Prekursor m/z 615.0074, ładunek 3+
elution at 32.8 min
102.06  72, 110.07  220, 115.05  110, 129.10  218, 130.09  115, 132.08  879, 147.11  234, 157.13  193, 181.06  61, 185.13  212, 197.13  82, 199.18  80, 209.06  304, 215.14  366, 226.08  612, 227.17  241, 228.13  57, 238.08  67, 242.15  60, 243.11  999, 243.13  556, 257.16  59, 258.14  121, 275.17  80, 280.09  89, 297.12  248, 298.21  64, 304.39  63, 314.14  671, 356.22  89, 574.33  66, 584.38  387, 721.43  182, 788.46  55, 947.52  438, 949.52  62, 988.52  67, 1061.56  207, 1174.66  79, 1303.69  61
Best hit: NQAILEINPEHPVIQK, 99%
Chemical formula: C82H135N23O25
Theoretical neutral mass: 1841.9999 Da
Matched intensity: 79%
Bond coverage: 10 of 15
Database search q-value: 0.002
Precursor neutral mass: 1842.000 Da
Stretches of unproven order: N1-Q2, P9-E10, P12-I14
Labelled peaks: 102.06 is Imm-E | 110.07 is Imm-H | 129.10 is y1-H2O | 130.09 is y1-NH3 | 147.11 is y1 | 157.13 is int AI-CO | 185.13 is int AI | 197.13 is int PV | 199.18 is int IL-CO | 215.14 is int LE-CO | 226.08 is b2-NH3 | 227.17 is int IL | 228.13 is int IN | 242.15 is int IQ | 243.11 is b2 | 243.13 is int LE | 257.16 is y2-H2O | 258.14 is y2-NH3 | 275.17 is y2 | 297.12 is b3-NH3 | 298.21 is int AIL | 314.14 is b3 | 356.22 is int ILE | 584.38 is y5 | 721.43 is y6 | 947.52 is y8 | 1061.56 is y9 | 1174.66 is y10 | 1303.69 is y11

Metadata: Species: Prorocentrum donghaiense. Sample details: material: cells (field phytoplankton); setting: coastal sea, dinoflagellate bloom area; extract: tryptic peptides, high-pH reversed-phase fraction. The proteins had been digested by trypsin. For these measurements the instrument was Q Exactive HF and fragmentation was done by HCD.